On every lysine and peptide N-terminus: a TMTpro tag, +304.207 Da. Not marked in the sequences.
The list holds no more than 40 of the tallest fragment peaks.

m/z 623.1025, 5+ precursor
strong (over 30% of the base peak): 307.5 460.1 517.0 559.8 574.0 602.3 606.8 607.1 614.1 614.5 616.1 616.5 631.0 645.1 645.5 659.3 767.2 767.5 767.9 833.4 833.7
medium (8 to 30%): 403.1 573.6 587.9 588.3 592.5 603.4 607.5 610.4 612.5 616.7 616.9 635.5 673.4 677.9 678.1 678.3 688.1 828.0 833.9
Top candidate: AHTPTPGIYM(+15.99)GRPTHSGGGGGGGGGGGGGGGGR (85%)
Monoisotopic mass: 3110.4774 Da
Precursor error: -0.4 ppm
Bonds covered: 10 of 32
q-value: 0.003
Protein match: Transformer-2 protein homolog alpha (TRA2A, Q13595)
Species: Homo sapiens
Observed mass: 3110.476 Da
Residues whose order the peaks leave open: A1-T3, P4-T5, P6-I8, Y9-H15, S16-G23, G29-R33
Peak identities: 631.0 = y9, 767.5 = y28^3+, 574.0 = y8, 307.5 = b3^2+, 833.4 = y22^2+ or y30^3+, 614.1 = b3, 460.1 = y6, 517.0 = y7, 587.9 = y18^2+, 678.3 = y25^3+, 403.1 = y5, 688.1 = y10

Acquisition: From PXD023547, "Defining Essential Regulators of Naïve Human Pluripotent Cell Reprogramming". Origin (species): Homo sapiens. Conditions of this sample: material: pluripotent stem cell chromatin; extract: anti-PCGF3+5 chromatin immunoprecipitation (RIME). Cleaved with trypsin. Acquisition: CID on Orbitrap Fusion Lumos. Fragment m/z values are accurate only to about 0.5.